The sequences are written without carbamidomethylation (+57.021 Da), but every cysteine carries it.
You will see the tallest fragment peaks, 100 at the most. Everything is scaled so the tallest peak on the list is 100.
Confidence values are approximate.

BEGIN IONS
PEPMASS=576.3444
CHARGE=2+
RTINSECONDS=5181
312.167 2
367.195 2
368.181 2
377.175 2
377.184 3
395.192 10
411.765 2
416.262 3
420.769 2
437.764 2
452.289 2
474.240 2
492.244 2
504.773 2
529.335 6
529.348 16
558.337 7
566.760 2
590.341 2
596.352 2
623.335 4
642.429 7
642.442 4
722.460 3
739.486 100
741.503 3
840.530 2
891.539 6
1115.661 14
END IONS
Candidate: (pyro)-QISTPLLQLR
Posterior probability: 99%
Modifications: cyclisation to pyroglutamate on the N-terminus
Chemical formula: C52H90N14O15
Error: +2.8 ppm
Cleavages seen: 5 of 9
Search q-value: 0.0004
Neutral mass: 1150.674 Da
Peak assignments: y3+ at 416.262 | y4+ at 529.348 | y5+ at 642.429 | y6+ at 739.486 | y7+ at 840.530 | y7++ at 420.769 | b6+ at 623.335 | y6-NH3+ at 722.460 | y7-H2O++ at 411.765 | b4-H2O+ at 395.192 | b5-H2O+ at 492.244 | int. PLLQ at 452.289

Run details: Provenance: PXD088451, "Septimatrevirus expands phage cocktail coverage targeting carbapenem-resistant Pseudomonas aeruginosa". The proteins had been digested by trypsin. The mass spectrometer was timsTOF HT.